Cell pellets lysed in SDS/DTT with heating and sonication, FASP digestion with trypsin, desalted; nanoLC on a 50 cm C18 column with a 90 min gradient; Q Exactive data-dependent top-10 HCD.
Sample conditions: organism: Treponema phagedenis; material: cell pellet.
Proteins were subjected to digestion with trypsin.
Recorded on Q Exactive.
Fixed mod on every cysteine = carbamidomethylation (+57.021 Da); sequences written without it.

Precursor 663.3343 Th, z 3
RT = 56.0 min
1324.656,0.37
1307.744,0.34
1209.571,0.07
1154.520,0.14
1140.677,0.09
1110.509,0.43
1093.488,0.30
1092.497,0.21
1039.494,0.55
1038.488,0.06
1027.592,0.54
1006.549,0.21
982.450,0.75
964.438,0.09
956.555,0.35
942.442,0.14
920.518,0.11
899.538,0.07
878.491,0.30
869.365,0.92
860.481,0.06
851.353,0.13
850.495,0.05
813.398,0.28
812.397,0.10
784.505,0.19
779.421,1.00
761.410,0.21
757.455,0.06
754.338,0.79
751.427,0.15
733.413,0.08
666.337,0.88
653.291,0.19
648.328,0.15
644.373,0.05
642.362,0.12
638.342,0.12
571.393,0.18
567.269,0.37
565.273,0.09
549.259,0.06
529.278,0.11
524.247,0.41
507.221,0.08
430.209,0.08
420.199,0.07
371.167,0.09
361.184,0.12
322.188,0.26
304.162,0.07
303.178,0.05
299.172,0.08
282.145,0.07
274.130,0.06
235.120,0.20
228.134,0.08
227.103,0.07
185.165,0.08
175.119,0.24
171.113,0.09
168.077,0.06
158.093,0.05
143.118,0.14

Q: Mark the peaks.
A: 175.119 is y1 +R | 304.162 is y2 +E | 361.184 is y3 +G | 524.247 is y4 +Y | 653.291 is y5 +E | 754.338 is y6 +T | 869.365 is y7 +D | 982.450 is y8 +L | 1110.509 is y9 +Q | 1209.571 is y10 +V | 235.120 is b2 +HP | 420.199 is b4 +GQ | 567.269 is b5 +F | 666.337 is b6 +V | 779.421 is b7 +L | 878.491 is b8 +V | 1006.549 is b9 +Q | 158.093 is y1-NH3 | 507.221 is y4-NH3 | 851.353 is y7-H2O | 964.438 is y8-H2O | 1092.497 is y9-H2O | 1093.488 is y9-NH3 | 274.130 is b3-H2O | 549.259 is b5-H2O | 648.328 is b6-H2O | 761.410 is b7-H2O | 860.481 is b8-H2O | 638.342 is a6 | 751.427 is a7 | 850.495 is a8 | 228.134 is VQ internal | 430.209 is PGQF internal | 529.278 is PGQFV internal | 642.362 is PGQFVL internal

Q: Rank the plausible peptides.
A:
1. HPGQFVLVQLDTEYGER: 0.99

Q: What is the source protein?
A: Sulfide dehydrogenase subunit beta (sudB, A0A0B7GTU7, Treponema phagedenis), residues 29 to 45.

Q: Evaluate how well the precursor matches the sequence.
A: A theoretical m/z of 663.3339 puts the error at +0.6 ppm.

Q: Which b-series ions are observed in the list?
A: b2, b4, b5, b6, b7, b8 and b9.

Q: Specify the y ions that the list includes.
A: y1, y2, y3, y4, y5, y6, y7, y8, y9 and y10.